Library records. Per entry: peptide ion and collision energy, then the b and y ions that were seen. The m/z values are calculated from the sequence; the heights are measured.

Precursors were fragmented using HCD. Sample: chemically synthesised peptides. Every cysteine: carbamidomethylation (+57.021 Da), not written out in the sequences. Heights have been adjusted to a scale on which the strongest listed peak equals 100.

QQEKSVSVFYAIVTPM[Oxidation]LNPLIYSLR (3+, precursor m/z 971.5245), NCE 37
<peaks>
175.119:33 y1;
257.124:13 b2;
288.203:6 y2;
375.235:16 y3;
386.167:13 b3;
443.735:7 b8++;
517.269:13 b9++;
538.298:43 y4;
598.801:7 b10++;
634.320:9 b11++;
651.382:11 y5;
666.871:11 y11++;
700.362:10 b6;
787.394:8 b7;
861.519:100 y7;
886.463:13 b8;
969.506:6 b17++;
975.562:50 y8;
1033.531:17 b9;
1088.646:38 y9;
1235.682:7 y10;
1267.632:13 b11;
1332.734:45 y11;
1433.782:15 y12
</peaks>

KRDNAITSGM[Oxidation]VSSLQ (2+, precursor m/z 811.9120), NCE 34
<peaks>
147.076:100 y1;
260.160:39 y2;
285.203:4 b2;
347.193:4 y3;
400.225:8 b7++;
400.230:8 b3;
434.225:7 y4;
443.741:1 b8++;
472.251:12 b9++;
514.273:12 b4;
533.293:4 y5;
545.769:38 b10++;
585.310:15 b5;
595.303:15 b11++;
638.819:6 b12++;
682.335:11 b13++;
698.394:41 b6;
738.877:6 b14++;
799.442:12 b7;
886.474:9 b8;
943.496:12 b9;
1090.531:15 b10;
1189.599:5 b11;
1276.631:2 b12;
1363.663:2 b13
</peaks>

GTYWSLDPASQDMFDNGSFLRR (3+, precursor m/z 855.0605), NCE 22
<peaks>
159.076:1 b2;
175.119:1 y1;
322.140:6 b3;
425.238:1 y7++;
482.752:1 y8++;
508.219:8 b4;
595.251:6 b5;
621.806:2 y10++;
679.320:1 y11++;
708.335:4 b6;
743.349:1 y12++;
786.865:3 y13++;
822.383:2 y14++;
823.362:6 b7;
870.910:100 y15++;
920.415:2 b8;
928.423:53 y16++;
984.965:41 y17++;
991.452:1 b9;
1028.481:97 y18++;
1121.521:34 y19++;
1195.031:1 b21++;
1203.053:5 y20++;
1242.605:1 y10
</peaks>

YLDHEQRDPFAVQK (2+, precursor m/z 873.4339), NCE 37
<peaks>
147.113:29 y1;
275.171:31 y2;
277.155:8 b2;
374.240:26 y3;
392.182:4 b3;
445.277:18 y4;
529.239:100 b8++;
529.241:100 b4;
577.765:47 b9++;
592.345:4 y5;
651.299:67 b10++;
658.283:18 b5;
686.818:57 b11++;
689.398:24 y6;
736.352:7 b12++;
786.342:7 b6;
942.443:19 b7;
1057.470:88 b8;
1088.585:16 y9;
1217.627:14 y10;
1301.591:14 b10;
1354.686:8 y11;
1372.628:33 b11;
1469.713:9 y12;
1471.696:15 b12
</peaks>

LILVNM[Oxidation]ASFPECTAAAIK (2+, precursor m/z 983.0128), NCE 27
<peaks>
147.113:7 y1;
227.175:44 b2;
260.197:7 y2;
331.234:9 y3;
340.259:59 b3;
402.271:8 y4;
439.328:11 b4;
473.308:4 y5;
553.371:4 b5;
574.356:3 y6;
700.406:8 b6;
706.831:3 y13++;
734.387:8 y7;
763.853:6 y14++;
771.443:8 b7;
813.387:4 y15++;
858.475:4 b8;
863.429:3 y8;
869.929:7 y16++;
960.482:100 y9;
1005.544:6 b9;
1107.550:29 y10;
1194.582:45 y11;
1265.620:32 y12;
1412.655:11 y13;
1526.698:29 y14;
1625.766:5 y15
</peaks>

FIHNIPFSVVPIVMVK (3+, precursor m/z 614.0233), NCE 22
<peaks>
147.113:1 y1;
343.717:24 y6++;
361.703:4 b6++;
393.251:8 y7++;
435.237:2 b7++;
476.290:1 y4;
478.753:12 b8++;
528.287:33 b9++;
577.821:15 b10++;
608.362:8 y11++;
625.346:8 b5;
626.348:2 b11++;
686.427:100 y6;
785.495:16 y7;
847.479:1 b15++;
869.467:5 b7;
884.564:4 y8;
956.499:8 b8;
971.596:7 y9;
1055.567:22 b9;
1154.636:6 b10
</peaks>